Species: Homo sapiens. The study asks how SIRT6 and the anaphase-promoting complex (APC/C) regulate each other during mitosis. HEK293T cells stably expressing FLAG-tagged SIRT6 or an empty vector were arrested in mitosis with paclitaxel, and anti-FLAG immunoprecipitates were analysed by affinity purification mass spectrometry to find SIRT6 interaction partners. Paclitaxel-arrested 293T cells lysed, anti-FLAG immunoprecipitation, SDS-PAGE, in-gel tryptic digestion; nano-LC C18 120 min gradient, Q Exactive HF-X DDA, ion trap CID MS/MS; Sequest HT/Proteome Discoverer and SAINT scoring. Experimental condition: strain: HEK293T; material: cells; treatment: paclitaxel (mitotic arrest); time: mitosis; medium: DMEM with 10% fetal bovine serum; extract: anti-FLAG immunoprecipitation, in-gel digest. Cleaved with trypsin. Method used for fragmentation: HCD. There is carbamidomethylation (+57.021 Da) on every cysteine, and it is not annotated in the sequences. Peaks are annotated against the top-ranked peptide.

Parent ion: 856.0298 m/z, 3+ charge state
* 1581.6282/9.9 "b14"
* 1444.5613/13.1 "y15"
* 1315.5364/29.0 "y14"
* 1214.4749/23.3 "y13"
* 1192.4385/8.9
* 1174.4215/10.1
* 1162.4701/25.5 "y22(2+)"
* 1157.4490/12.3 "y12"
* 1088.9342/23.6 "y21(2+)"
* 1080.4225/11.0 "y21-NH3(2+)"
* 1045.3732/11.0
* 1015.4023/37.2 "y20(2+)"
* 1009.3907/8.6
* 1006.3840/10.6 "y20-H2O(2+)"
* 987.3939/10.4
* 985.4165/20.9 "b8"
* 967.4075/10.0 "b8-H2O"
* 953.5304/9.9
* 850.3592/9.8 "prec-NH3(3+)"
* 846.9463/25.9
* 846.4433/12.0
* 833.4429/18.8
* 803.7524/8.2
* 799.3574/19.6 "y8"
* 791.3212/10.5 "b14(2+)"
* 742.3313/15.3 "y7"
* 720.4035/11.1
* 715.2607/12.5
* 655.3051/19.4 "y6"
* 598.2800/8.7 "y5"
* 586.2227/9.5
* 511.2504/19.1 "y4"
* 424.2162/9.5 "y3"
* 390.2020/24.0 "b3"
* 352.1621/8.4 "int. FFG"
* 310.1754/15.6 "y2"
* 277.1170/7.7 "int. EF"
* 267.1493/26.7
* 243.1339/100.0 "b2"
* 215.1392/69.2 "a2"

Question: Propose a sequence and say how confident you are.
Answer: LEFFGFEDHETGGDEGGSGSSNYK - 99%

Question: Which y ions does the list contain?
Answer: y2, y3, y4, y5, y6, y7, y8, y12, y13, y14, y15, y20, y21 and y22.

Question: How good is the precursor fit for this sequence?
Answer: theoretical_mz=856.0262; error=+4.2 ppm.

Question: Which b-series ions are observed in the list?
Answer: b2, b3, b8 and b14.

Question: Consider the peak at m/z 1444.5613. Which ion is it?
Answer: For m/z 1444.5613, the assignment is y15: the last 15 residues (ETGGDEGGSGSSNYK), charge 1+.